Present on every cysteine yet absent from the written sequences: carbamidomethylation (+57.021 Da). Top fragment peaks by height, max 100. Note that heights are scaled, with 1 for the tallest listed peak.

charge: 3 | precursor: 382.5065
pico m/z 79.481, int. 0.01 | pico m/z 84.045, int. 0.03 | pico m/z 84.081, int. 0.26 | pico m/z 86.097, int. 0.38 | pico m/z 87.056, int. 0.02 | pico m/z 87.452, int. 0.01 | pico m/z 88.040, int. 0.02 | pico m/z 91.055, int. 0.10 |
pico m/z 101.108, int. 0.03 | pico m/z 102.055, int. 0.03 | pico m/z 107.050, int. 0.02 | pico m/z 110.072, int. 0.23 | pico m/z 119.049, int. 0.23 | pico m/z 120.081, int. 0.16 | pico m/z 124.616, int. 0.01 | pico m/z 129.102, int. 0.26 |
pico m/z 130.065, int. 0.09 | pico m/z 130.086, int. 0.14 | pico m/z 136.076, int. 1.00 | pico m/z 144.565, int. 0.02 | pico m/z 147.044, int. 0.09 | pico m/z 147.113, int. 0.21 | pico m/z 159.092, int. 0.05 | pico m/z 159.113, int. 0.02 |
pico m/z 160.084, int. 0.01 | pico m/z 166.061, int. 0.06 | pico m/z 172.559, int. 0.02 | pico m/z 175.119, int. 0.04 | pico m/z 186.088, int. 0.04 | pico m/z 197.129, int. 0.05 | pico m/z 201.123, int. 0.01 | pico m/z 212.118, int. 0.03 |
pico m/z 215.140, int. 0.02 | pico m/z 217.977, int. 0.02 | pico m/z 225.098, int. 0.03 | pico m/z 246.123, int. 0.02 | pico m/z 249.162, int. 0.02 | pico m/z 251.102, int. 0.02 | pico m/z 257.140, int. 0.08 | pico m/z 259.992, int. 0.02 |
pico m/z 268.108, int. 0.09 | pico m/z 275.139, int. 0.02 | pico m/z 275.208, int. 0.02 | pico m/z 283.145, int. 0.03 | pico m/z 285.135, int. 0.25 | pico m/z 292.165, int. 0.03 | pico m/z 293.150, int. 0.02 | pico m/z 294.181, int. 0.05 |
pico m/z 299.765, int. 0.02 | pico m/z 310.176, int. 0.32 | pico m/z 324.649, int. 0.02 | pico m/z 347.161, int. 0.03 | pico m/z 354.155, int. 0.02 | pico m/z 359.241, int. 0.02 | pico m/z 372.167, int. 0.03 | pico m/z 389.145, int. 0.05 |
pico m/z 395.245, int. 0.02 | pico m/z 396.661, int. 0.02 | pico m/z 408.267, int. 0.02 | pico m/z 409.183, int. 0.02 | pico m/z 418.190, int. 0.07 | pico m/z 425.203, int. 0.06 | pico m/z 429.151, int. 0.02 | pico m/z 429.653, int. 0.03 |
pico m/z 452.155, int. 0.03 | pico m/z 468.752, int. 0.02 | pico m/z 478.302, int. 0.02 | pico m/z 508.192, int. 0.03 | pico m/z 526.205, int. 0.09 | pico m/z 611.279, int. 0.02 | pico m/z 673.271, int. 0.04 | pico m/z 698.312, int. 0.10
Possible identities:
- YFHSWDYK 0.99
Molecular formula: C57H68N12O14
Calculated monoisotopic mass: 1144.4978 Da
Intensity explained: 65%
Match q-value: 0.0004
Protein's organism: Dicentrarchus labrax
Observed mass: 1144.498 Da
Order not shown by the fragments: Y1-F2
Peak identities: 84.081 (Imm-K-NH3), 88.040 (Imm-D), 101.108 (Imm-K), 110.072 (Imm-H), 120.081 (Imm-F), 129.102 (y1-H2O), 130.086 (y1-NH3), 136.076 (Imm-Y), 147.113 (y1), 159.092 (Imm-W), 225.098 (int. HS), 257.140 (int. FH-CO), 283.145 (a2), 285.135 (int. FH), 292.165 (y2-H2O), 293.150 (y2-NH3), 310.176 (y2), 354.155 (int. FHS-H2O), 372.167 (int. FHS), 389.145 (int. SWD), 409.183 (y6-H2O^2), 418.190 (y6^2), 425.203 (y3), 526.205 (int. HSWD), 611.279 (y4), 698.312 (y5)

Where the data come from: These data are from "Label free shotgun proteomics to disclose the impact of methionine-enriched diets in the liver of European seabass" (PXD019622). organism=Dicentrarchus labrax. Conditions of this sample: material: liver; time: 85 days of feeding. The proteins were cleaved with trypsin. Instrument of acquisition: Q Exactive.